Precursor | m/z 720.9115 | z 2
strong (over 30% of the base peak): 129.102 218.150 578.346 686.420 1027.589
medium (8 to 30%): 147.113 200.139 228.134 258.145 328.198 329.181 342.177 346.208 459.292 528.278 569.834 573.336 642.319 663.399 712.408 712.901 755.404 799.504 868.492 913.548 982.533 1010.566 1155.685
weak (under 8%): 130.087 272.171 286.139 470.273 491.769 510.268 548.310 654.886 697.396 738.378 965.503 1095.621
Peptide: DGIKNNILNLQAK
Match probability: 99%
Could also be: -
Explained intensity: 91%
Identified fragments: 129.102 = y1-H2O, 130.087 = y1-NH3, 147.113 = y1, 200.139 = y2-H2O, 218.150 = y2, 228.134 = int(NI), 258.145 = a3, 286.139 = b3, 328.198 = y3-H2O, 329.181 = y3-NH3, 342.177 = int(NNI), 346.208 = y3, 459.292 = y4, 470.273 = int(IKNN), 491.769 = b9 2+, 510.268 = b5-H2O, 528.278 = b5, 548.310 = b10 2+, 569.834 = y10-NH3 2+, 573.336 = y5, 578.346 = y10 2+, 642.319 = b6, 654.886 = y12-NH3 2+, 663.399 = y12 2+, 686.420 = y6, 738.378 = b7-NH3, 755.404 = b7, 799.504 = y7, 868.492 = b8, 913.548 = y8, 965.503 = b9-NH3, 982.533 = b9, 1010.566 = y9-NH3, 1027.589 = y9, 1095.621 = b10, 1155.685 = y10

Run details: Ion dissociation was performed by HCD. The sample consists of synthetic peptides.